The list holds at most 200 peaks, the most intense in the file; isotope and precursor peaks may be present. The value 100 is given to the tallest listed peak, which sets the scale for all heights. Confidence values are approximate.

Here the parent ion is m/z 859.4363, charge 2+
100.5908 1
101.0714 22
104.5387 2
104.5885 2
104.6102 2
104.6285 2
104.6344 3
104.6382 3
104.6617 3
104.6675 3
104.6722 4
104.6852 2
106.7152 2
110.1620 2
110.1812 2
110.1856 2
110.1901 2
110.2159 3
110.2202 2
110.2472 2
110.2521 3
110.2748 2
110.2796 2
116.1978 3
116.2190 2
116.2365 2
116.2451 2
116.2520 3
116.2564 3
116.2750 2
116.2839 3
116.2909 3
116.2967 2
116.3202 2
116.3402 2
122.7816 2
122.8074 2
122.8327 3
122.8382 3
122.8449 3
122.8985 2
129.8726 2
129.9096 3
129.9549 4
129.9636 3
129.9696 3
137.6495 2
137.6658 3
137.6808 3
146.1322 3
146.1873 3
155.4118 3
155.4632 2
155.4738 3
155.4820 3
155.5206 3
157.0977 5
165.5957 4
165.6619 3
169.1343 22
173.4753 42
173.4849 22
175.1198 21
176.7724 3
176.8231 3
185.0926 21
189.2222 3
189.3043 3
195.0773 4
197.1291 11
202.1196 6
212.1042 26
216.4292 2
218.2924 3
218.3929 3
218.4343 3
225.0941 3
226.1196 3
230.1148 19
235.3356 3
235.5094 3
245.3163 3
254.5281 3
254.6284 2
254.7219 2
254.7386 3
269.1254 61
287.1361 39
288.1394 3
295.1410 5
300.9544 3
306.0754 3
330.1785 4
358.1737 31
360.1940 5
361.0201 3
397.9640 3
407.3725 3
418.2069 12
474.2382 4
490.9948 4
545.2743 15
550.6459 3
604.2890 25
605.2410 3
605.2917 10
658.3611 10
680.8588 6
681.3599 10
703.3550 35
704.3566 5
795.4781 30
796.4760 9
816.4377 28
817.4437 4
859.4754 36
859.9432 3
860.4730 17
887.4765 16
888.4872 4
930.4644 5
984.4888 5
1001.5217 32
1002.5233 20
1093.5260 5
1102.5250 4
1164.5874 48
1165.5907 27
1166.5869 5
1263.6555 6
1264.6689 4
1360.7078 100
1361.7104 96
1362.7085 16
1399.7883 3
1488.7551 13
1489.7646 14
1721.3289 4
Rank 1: (+57.02)-ATGAPVYNAIVWQDR
Confidence: 75%
Not ruled out: none of these (25%)
Neutral mass: 1716.858 Da
Marked peaks: 101.0714 (a1), 169.1343 (internal-PV-CO), 175.1198 (y1), 197.1291 (internal-PV), 202.1196 (a2), 212.1042 (b2-H2O), 226.1196 (internal-GAP), 230.1148 (b2), 269.1254 (b3-H2O), 287.1361 (b3), 288.1394 (b3 isotope), 330.1785 (a4), 358.1737 (b4), 360.1940 (internal-PVY), 418.2069 (y3), 474.2382 (internal-PVYN), 545.2743 (internal-PVYNA), 604.2890 (y4), 605.2917 (y4 isotope), 658.3611 (internal-PVYNAI), 680.8588 (y11++), 703.3550 (y5), 704.3566 (y5 isotope), 816.4377 (y6), 817.4437 (y6 isotope), 887.4765 (y7), 888.4872 (y7 isotope), 984.4888 (y8-NH3), 1001.5217 (y8), 1002.5233 (y8 isotope), 1164.5874 (y9), 1165.5907 (y9 isotope), 1166.5869 (y9 2nd isotope), 1263.6555 (y10), 1264.6689 (y10 isotope), 1360.7078 (y11), 1361.7104 (y11 isotope), 1362.7085 (y11 2nd isotope), 1488.7551 (y13), 1489.7646 (y13 isotope)

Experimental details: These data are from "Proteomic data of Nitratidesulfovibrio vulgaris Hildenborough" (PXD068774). The sample is from Nitratidesulfovibrio vulgaris str. Hildenborough. Cell pellets freeze-thaw lysed, deoxycholate, DTT/IAA, in-solution trypsin digestion, BSA spike, C18 ziptip desalting; nanoLC C18 120-min gradient, Orbitrap Fusion positive mode, CID MS2 in ion trap, label-free. Conditions of this sample: strain: Hildenborough DSM 644; material: whole cell pellet; treatment: no sulfamethoxazole; dose: 0 µM; medium: hydrogen, acetate, sulfate; time: day 31, late stationary phase; extract: tryptic digest of crude extract. For digestion, trypsin was used. Instrument: Orbitrap Fusion (fragmentation by HCD).